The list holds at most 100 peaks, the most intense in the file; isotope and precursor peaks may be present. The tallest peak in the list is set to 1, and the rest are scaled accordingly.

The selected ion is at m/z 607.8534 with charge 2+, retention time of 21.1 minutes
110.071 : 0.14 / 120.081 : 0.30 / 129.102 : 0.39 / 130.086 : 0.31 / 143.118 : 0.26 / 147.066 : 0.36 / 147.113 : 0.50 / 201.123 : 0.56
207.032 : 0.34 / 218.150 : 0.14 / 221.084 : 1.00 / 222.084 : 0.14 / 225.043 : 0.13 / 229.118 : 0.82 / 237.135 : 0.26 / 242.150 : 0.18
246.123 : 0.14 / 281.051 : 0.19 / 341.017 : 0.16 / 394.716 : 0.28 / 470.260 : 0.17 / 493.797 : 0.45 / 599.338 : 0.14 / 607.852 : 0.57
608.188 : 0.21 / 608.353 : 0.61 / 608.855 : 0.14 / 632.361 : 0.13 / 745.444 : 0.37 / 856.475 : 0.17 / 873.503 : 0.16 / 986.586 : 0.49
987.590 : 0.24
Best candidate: VEIQLDKIEK
P(correct): 0.99
Alternatives: none
Matched intensity: 61%; Bonds covered: 5 of 9; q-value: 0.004; Observed mass: 1213.692 Da; Order not fixed by the main ion series: V1-E2, D6-E9
Peak assignments:
mz,ion
147.113,y1
632.361,y5
745.444,y6
873.503,y7
986.586,y8
493.797,y8²⁺
229.118,b2
470.260,b4
129.102,y1-H2O
130.086,y1-NH3
856.475,y7-NH3
201.123,a2
599.338,p-NH3²⁺
607.852,p²⁺
242.150,int(IQ)
608.353,p²⁺ 13C
608.855,p²⁺ 13C2
987.590,y8 13C

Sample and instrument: Recorded for this sample: material: biological traces on historical clothing; extract: SDS-PAGE single band, trypsin digest. Digestion of the proteins employed trypsin. For these measurements the instrument was Orbitrap Astral.